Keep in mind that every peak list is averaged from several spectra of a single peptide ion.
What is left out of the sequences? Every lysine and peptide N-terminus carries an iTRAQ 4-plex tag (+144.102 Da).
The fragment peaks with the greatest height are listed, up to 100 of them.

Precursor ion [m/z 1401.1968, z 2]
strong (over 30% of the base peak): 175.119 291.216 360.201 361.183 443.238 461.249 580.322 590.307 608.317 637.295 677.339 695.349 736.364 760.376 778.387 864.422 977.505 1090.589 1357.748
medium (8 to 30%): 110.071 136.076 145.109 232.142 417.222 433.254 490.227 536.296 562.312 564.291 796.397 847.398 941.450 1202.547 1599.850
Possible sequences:
1) SQTFSTYQDNQPAVLIQVFEGER (prob. 0.99)
Modifications: only the fixed ones
Calculated monoisotopic mass: 2800.3790 Da
Backbone bonds with an ion: 16 of 22
Order taken from the database: Y7-D9, N10-Q11, P12-V14, G21-E22
What each peak is:
| m/z | ion |
|---|---|
| 443.238 | b3-H2O |
| 1357.748 | y12 |
| 361.183 | y3 |
| 608.317 | b4 |
| 461.249 | b3 |
| 778.387 | b6-H2O |
| 1090.589 | y9 |
| 864.422 | y7 |
| 637.295 | y5 |
| 175.119 | y1 |
| 677.339 | b5-H2O |
| 360.201 | b2 |
| 590.307 | b4-H2O |
| 977.505 | y8 |
| 695.349 | b5 |
| 580.322 | a4 |
| 736.364 | y6 |
| 1599.850 | y14 |
| 232.142 | b1 |
| 941.450 | b7-H2O |
| 490.227 | y4 |
| 145.109 | tag ion |
| 1202.547 | b9 |
| 796.397 | b6 |
| 433.254 | a3 |
| 136.076 | imm(Y) |
| 847.398 | y7-NH3 |

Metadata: The sample was obtained from Plasmodium falciparum. Precursors were fragmented using HCD.